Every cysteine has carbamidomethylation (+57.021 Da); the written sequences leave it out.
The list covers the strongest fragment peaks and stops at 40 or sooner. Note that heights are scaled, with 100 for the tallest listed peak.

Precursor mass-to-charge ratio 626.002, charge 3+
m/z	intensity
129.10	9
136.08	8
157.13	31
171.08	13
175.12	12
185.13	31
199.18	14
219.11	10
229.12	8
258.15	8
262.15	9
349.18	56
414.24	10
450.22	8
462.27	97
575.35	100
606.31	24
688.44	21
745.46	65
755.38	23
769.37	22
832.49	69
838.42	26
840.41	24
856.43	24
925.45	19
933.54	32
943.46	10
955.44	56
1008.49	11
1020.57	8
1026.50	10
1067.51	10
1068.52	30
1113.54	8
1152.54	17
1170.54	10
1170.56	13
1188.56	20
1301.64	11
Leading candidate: FALHTGQTSTSGLLISSR
Estimated confidence: 0.99
Chemical formula: C81H134N24O27; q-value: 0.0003; Neutral mass: 1874.984 Da; Order not fixed by the main ion series: F1-A2, L3-Q7
Peak labels: {"y1": 175.12, "y2": 262.15, "y3": 349.18, "y4": 462.27, "y5": 575.35, "y6": 688.44, "y7": 745.46, "y8": 832.49, "y9": 933.54, "y10": 1020.57, "b2": 219.11, "b7": 755.38, "b8": 856.43, "b9": 943.46, "b12": 1188.56, "b13": 1301.64, "b8-H2O": 838.42, "b9-H2O": 925.45, "b10-H2O": 1026.50, "b11-H2O": 1113.54, "b12-H2O": 1170.56, "internal-AL-CO": 157.13, "internal-AL": 185.13, "internal-SGL": 258.15}

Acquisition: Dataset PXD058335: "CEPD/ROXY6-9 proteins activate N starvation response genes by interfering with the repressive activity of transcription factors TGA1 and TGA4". Sample from Arabidopsis thaliana. Sample conditions: strain: Col-0; material: root; treatment: biotin 150 µM, 1 h; extract: streptavidin pull-down of biotinylated proteins. Digestion: trypsin. The instrument was Q Exactive HF. Processing: isotope clusters collapsed and converted to charge 1; other peaks left as measured.